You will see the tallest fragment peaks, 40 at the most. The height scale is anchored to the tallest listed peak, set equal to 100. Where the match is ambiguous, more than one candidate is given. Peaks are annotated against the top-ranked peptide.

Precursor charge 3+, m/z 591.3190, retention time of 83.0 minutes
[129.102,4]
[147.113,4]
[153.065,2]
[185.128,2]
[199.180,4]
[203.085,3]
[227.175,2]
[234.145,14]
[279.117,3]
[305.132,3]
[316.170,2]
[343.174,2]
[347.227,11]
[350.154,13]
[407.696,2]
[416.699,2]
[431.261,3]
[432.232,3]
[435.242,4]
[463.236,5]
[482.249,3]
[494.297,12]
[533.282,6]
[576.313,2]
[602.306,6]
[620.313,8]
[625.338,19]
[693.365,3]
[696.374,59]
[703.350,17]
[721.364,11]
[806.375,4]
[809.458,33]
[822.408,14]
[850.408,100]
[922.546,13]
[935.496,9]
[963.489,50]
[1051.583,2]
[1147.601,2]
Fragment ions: y1 = 147.113 | y2 = 234.145 | y3 = 347.227 | y4 = 494.297 | y5 = 625.338 | y6 = 696.374 | y7 = 809.458 | y8 = 922.546 | y9 = 1051.583 | b3 = 432.232 | b4 = 533.282 | b5 = 620.313 | b6 = 721.364 | b7 = 850.408 | b8 = 963.489 | b8++ = 482.249 | b10 = 1147.601 | y1-H2O = 129.102 | b5-H2O = 602.306 | b6-H2O = 703.350 | b7-H2O++ = 416.699 | a6 = 693.365 | a7 = 822.408 | a8 = 935.496 | internal-IA = 185.128 | internal-LI-CO = 199.180 | internal-AM = 203.085 | internal-LI = 227.175 | internal-MF = 279.117 | internal-IAM = 316.170 | internal-AMF = 350.154 | internal-IAMF = 463.236
Proposed sequence: RQFTSTELIAMFLSK
Estimated probability: 99%
Modified residues: none
Chemical formula: C80H130N20O23S
Precursor error: +0.7 ppm
Intensity explained: 95%
Cleavages seen: 12 of 14
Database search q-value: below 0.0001
From protein: Heat shock protein Hsp88 (SMACR_01721, A0A8S8ZYJ1)
Organism: Sordaria macrospora
Order taken from the database: R1-F3

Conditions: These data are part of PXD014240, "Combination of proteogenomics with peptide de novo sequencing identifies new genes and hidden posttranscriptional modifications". Organism: Sordaria macrospora. Recorded for this sample: strain: R19027 (wild type); genotype: wild type; genome: PRJNA391581; material: mycelium; time: 7 days; medium: BMM liquid medium; method: trypsin digestion, pH 8. Protease: trypsin.